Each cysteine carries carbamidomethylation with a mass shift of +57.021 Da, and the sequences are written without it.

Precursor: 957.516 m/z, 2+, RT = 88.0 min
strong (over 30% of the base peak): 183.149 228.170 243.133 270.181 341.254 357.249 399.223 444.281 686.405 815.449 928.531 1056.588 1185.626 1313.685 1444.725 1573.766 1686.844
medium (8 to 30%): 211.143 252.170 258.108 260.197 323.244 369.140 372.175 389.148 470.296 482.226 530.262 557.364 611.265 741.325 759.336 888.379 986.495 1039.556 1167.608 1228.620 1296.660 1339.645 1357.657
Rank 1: VKLEMQEQLEELSPIK
P(correct): 0.99
PTMs: none
Molecular formula: C84H144N20O28S
Monoisotopic mass: 1913.0180 Da
Intensity explained: 79%
Ions assigned: 260.197: y2+ +IK, 357.249: y3+ +P, 444.281: y4+ +S, 557.364: y5+ +L, 686.405: y6+ +E, 815.449: y7+ +E, 928.531: y8+ +L, 1056.588: y9+ +Q, 1185.626: y10+ +E, 1313.685: y11+ +Q, 1444.725: y12+ +M, 1573.766: y13+ +E, 1686.844: y14+ +L, 228.170: b2+ +VK, 341.254: b3+ +L, 470.296: b4+ +E, 986.495: b8+, 1228.620: b10+ +LE, 1357.657: b11+ +E, 1039.556: y9-NH3+, 1167.608: y10-H2O+, 1296.660: y11-NH3+, 211.143: b2-NH3+, 323.244: b3-H2O+, 1339.645: b11-H2O+, 243.133: int. LE, 258.108: int. QE, 372.175: int. LEE, 389.148: int. EMQ

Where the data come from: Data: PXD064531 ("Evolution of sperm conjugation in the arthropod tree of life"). Recorded for this sample: organism: Cuerna striata; material: spermatostyles (pooled from several males); extract: SDS-PAGE gel slice, in-gel tryptic digest; fraction: gel slice 2. Peptides were produced with trypsin as the protease. The experiment used Orbitrap Fusion Lumos as its mass spectrometer.